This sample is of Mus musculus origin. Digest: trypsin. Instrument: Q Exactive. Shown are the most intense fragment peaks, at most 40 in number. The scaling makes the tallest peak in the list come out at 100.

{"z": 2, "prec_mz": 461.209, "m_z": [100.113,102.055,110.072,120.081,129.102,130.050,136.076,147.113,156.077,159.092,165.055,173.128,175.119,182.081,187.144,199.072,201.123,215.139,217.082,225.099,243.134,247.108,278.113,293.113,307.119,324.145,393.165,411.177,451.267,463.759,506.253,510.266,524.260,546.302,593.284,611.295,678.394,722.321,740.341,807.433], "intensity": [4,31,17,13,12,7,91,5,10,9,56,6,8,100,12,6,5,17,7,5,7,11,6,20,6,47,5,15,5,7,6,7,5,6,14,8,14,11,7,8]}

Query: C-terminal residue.
Tyrosine, written Y.

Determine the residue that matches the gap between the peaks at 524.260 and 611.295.
The distance between the peaks is 87.035, which fits the residue mass of serine (S), 87.032.

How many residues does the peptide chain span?
It has 7 residues.

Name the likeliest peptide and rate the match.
{"WHSLSEY": "95%"}

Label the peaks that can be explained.
102.055	E immonium
110.072	H immonium
136.076	Y immonium
159.092	W immonium
173.128	internal-SL-CO
182.081	y1
199.072	internal-SE-H2O
201.123	internal-SL
217.082	internal-SE
225.099	internal-HS
293.113	y2-H2O
324.145	b2
393.165	b3-H2O
411.177	b3
506.253	b4-H2O
524.260	b4
593.284	b5-H2O
611.295	b5
722.321	b6-H2O
740.341	b6

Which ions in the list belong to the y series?
y1.

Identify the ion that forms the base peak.
It is y1 at m/z 182.081: the last residue (Y), charge 1+.